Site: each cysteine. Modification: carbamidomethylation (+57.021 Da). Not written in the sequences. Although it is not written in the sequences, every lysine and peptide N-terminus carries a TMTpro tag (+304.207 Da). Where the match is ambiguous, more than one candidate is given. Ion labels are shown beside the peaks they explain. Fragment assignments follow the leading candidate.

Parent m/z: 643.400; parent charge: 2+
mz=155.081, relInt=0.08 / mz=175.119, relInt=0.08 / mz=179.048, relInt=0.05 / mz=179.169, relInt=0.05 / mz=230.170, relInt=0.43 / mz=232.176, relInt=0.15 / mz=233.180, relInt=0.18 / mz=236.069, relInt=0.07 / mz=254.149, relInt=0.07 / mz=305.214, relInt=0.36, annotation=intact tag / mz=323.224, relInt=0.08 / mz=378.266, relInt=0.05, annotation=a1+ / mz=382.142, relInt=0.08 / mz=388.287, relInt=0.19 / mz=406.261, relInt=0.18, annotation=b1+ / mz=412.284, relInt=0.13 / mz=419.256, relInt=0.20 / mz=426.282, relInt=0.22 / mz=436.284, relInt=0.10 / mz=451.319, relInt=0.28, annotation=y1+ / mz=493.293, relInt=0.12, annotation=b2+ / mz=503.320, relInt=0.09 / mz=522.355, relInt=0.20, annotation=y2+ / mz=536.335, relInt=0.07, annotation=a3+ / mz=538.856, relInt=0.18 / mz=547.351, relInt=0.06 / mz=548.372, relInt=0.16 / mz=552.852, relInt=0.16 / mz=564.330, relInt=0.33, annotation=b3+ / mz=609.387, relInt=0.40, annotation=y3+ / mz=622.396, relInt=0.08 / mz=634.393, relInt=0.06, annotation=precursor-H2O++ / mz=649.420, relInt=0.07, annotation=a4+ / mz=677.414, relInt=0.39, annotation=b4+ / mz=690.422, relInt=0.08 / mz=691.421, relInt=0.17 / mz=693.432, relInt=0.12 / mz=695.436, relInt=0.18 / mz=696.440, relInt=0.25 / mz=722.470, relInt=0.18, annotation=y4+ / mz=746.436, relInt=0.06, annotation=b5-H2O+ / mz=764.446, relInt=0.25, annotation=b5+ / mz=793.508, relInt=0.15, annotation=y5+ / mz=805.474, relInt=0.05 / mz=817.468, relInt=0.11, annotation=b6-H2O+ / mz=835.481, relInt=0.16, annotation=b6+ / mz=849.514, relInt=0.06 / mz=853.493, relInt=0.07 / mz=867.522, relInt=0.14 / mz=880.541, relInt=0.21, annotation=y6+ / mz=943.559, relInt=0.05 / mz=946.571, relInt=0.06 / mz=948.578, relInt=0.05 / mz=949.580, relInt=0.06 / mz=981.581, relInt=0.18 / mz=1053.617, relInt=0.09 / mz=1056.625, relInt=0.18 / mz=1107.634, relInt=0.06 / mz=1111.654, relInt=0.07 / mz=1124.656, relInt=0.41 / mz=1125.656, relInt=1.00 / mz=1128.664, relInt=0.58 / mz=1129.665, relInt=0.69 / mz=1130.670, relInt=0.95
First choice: TSALSAK
Probability correct: 99%
Elemental formula: C44[13C]14H102N10[15N]4O17
Calculated monoisotopic mass: 1284.7898 Da
Intensity explained: 30%
Bond coverage: 6 of 6
Order not fixed by the main ion series: none

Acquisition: The sample analysed here came from Homo sapiens. enzyme=trypsin. MS2 spectra: HCD, acquired on Orbitrap Exploris 480.